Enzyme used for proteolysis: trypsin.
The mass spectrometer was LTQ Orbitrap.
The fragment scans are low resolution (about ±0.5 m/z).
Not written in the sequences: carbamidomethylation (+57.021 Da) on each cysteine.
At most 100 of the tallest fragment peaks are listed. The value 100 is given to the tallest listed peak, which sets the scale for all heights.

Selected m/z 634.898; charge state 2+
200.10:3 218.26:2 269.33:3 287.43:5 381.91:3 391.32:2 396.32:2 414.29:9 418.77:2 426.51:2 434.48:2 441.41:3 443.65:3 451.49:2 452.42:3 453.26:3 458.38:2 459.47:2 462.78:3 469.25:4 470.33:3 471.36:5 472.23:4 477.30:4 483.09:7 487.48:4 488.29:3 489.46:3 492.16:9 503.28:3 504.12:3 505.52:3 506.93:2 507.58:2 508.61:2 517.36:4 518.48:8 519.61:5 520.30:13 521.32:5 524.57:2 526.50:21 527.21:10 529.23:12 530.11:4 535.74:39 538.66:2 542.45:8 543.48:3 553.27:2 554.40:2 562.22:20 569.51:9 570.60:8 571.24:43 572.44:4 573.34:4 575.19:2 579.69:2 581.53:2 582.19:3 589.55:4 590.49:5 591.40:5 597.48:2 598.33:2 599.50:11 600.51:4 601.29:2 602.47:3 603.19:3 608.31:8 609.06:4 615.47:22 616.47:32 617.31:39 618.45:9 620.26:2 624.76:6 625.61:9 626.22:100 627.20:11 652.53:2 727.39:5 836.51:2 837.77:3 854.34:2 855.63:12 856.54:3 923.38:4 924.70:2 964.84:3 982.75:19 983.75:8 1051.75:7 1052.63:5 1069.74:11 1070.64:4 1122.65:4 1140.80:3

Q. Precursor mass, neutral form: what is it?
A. 1267.781 Da, where the mass equals 2 times (m/z − 1.00728).

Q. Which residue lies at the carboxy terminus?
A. Lysine (K).

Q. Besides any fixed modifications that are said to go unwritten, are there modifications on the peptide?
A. No, none to report.

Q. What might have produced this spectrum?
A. AKSPSQKKPVAK [confident]

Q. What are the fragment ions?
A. 626.22: p-H2O++; 535.74: y10++; 526.50: b10++ or y10-H2O++; 562.22: b11++; 982.75: y9; 855.63: b8; 599.50: b6 or y11++; 1069.74: y10; 492.16: y9++; 414.29: y4; 542.45: y5; 983.75: y9 isotope; 471.36: b5; 1070.64: y10 isotope; 543.48: y5 isotope; 453.26: b5-H2O; 856.54: b8 isotope; 269.33: b3-H2O; 218.26: y2; 924.70: a9; 652.53: y6-H2O; 396.32: y4-H2O

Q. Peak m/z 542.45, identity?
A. m/z 542.45 is labelled y5, which refers to the last 5 residues (KPVAK), charge 1+.

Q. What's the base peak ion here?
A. Peak at m/z 626.22, assigned p-H2O++: the whole peptide after loss of water.